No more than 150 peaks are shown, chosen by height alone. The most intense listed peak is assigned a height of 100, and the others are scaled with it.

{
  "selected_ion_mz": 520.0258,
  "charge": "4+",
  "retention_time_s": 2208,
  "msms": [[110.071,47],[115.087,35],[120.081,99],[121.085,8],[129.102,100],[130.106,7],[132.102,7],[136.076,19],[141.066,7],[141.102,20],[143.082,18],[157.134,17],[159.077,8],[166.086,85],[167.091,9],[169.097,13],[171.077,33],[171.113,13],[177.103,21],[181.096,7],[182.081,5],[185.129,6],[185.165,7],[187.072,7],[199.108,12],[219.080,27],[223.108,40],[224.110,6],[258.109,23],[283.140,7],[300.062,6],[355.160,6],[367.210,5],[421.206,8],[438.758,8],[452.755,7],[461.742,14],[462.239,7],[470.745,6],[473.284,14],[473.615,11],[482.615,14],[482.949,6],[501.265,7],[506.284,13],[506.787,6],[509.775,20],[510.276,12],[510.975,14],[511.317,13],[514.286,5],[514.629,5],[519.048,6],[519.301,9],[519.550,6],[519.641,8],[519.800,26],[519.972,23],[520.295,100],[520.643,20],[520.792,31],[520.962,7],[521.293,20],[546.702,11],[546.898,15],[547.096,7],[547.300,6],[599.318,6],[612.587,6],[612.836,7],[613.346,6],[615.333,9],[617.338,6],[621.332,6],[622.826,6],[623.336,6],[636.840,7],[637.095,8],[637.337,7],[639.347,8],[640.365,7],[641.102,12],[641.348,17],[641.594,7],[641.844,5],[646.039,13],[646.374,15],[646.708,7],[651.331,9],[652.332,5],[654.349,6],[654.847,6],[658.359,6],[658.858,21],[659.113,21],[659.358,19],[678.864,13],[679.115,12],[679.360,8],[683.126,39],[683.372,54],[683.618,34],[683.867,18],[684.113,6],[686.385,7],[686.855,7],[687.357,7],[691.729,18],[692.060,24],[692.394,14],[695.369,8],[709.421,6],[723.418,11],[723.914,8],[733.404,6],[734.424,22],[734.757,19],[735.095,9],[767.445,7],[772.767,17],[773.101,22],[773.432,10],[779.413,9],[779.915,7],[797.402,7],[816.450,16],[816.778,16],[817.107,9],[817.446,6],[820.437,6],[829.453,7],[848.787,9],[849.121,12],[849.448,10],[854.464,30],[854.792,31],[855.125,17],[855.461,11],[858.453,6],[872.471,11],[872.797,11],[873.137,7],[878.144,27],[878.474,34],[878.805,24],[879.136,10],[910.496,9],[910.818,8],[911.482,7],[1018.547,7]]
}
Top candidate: KTHLSLSHNPEQKGVPTGF (prob. 99%)
Modified residues: none; Elemental formula: C92H145N27O28; Monoisotopic mass: 2076.0752 Da; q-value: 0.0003; Protein match: C-1-tetrahydrofolate synthase, cytoplasmic (MTHFD1, P11586); Protein's organism: Homo sapiens; Neutral mass: 2076.074 Da
Labelled peaks: 110.07 -> immonium H, 120.08 -> immonium F, 121.09 -> immonium F iso1, 166.09 -> y1, 167.09 -> y1 iso1, 223.11 -> y2, 224.11 -> y2 iso1, 355.16 -> internal PEQ, 367.21 -> b3, 421.21 -> y4, 452.76 -> b8(2+), 501.27 -> b9-NH3(2+), 509.78 -> b9(2+), 510.28 -> b9(2+) iso1, 622.83 -> b11(2+), 639.35 -> internal PEQKGV, 686.86 -> b12(2+), 687.36 -> b12(2+) iso1, 767.45 -> b7, 779.41 -> b14(2+), 779.92 -> b14(2+) iso1, 820.44 -> b15-NH3(2+), 1018.55 -> b9

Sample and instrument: Species listed for the study: Escherichia coli and Homo sapiens. Sample conditions: strain: A549; material: cells. Keep in mind that nobody digested this sample with a protease before measuring it. These are HCD spectra acquired on Orbitrap Exploris 480.